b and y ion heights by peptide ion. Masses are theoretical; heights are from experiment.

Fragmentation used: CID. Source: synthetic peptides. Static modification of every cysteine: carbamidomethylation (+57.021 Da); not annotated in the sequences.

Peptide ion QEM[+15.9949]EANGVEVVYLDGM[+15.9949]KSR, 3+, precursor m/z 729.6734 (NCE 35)
258.108,3(b(2)+) 262.151,2(y(2)+) 269.144,1(y(4)++) 297.655,6(y(5)++) 355.169,1(y(6)++) 390.246,4(y(3)+) 405.144,3(b(3)+) 411.711,4(y(7)++) 493.242,10(y(8)++) 537.281,4(y(4)+)
542.776,7(y(9)++) 592.311,6(y(10)++) 594.303,10(y(5)+) 605.224,5(b(5)+) 656.832,35(y(11)++) 706.366,26(y(12)++) 709.330,21(y(6)+) 719.266,19(b(6)+) 734.877,8(y(13)++) 791.898,100(y(14)++)
822.414,11(y(7)+) 827.417,63(y(15)++) 875.356,9(b(8)+) 891.938,47(y(16)++) 963.435,10(b(17)++) 985.477,28(y(8)+) 1004.399,3(b(9)+) 1006.951,5(b(18)++) 1029.977,11(y(18)++) 1084.546,5(y(9)+)
1103.467,2(b(10)+) 1183.614,1(y(10)+) 1202.536,1(b(11)+) 1312.657,5(y(11)+) 1468.746,1(y(13)+) 1593.710,1(b(14)+) 1650.732,1(b(15)+)

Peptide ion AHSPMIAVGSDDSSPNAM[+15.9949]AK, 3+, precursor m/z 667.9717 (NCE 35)
209.103,2(b(2)+) 218.150,8(y(2)+) 296.135,2(b(3)+) 319.160,1(b(6)++) 324.163,17(y(6)++) 354.679,6(b(7)++) 365.185,15(y(3)+) 367.679,6(y(7)++) 393.188,3(b(4)+) 404.213,21(b(8)++)
411.195,4(y(8)++) 432.723,10(b(9)++) 436.222,5(y(4)+) 468.708,2(y(9)++) 476.239,15(b(10)++) 524.229,6(b(5)+) 526.222,4(y(10)++) 533.753,13(b(11)++) 550.265,6(y(5)+) 569.738,14(y(11)++)
591.266,35(b(12)++) 598.248,32(y(12)++) 634.782,68(b(13)++) 637.313,19(b(6)+) 647.318,100(y(6)+) 647.783,100(y(13)++) 678.298,19(b(14)++) 683.301,7(y(14)++) 708.350,29(b(7)+) 726.825,1(b(15)++)
734.350,44(y(7)+) 739.843,2(y(15)++) 783.846,5(b(16)++) 805.363,7(y(16)++) 807.418,41(b(8)+) 819.365,26(b(17)++) 821.382,26(y(8)+) 853.890,2(y(17)++) 864.440,9(b(9)+) 936.409,17(y(9)+)
951.472,3(b(10)+) 965.935,2(y(19)++) 1051.436,9(y(10)+) 1066.499,3(b(11)+) 1138.468,4(y(11)+) 1181.526,2(b(12)+) 1195.490,12(y(12)+) 1268.558,2(b(13)+) 1294.558,1(y(13)+) 1355.590,5(b(14)+)

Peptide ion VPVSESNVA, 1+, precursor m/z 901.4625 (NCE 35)
296.197,1(b(3)+) 303.166,1(y(3)+) 383.229,2(b(4)+) 390.198,1(y(4)+) 512.271,8(b(5)+) 519.241,1(y(5)+) 599.304,11(b(6)+) 606.273,4(y(6)+) 705.341,1(y(7)+) 713.346,33(b(7)+)
802.394,4(y(8)+) 812.415,100(b(8)+)

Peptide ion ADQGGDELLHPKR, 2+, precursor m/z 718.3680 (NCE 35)
303.214,3(y(2)+) 315.130,2(b(3)+) 372.151,2(b(4)+) 382.250,5(y(6)++) 400.267,100(y(3)+) 429.173,2(b(5)+) 446.772,4(y(7)++) 504.285,2(y(8)++) 532.796,4(y(9)++) 537.326,75(y(4)+)
544.200,10(b(6)+) 561.307,13(y(10)++) 567.265,1(b(11)++) 625.336,86(y(11)++) 631.312,1(b(12)++) 650.410,28(y(5)+) 673.242,7(b(7)+) 682.849,8(y(12)++) 763.494,16(y(6)+) 786.326,9(b(8)+)
892.536,37(y(7)+) 899.411,16(b(9)+) 1007.563,6(y(8)+) 1036.469,87(b(10)+) 1064.585,6(y(9)+) 1121.606,12(y(10)+) 1133.522,2(b(11)+) 1249.665,1(y(11)+) 1261.617,21(b(12)+)

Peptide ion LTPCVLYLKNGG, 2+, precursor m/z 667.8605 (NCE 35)
215.139,1(b(2)+) 247.104,1(y(3)+) 312.192,1(b(3)+) 326.177,1(y(6)++) 375.199,5(y(4)+) 472.222,1(b(4)+) 488.283,4(y(5)+) 512.268,1(y(9)++) 544.812,1(b(9)++) 560.795,100(y(10)++)
571.291,2(b(5)+) 601.834,2(b(10)++) 611.318,2(y(11)++) 630.344,2(b(11)++) 651.346,6(y(6)+) 684.375,2(b(6)+) 764.430,3(y(7)+) 847.438,2(b(7)+) 863.499,1(y(8)+) 960.522,4(b(8)+)
1023.529,1(y(9)+) 1088.617,3(b(9)+) 1120.582,7(y(10)+) 1202.660,1(b(10)+) 1221.630,1(y(11)+)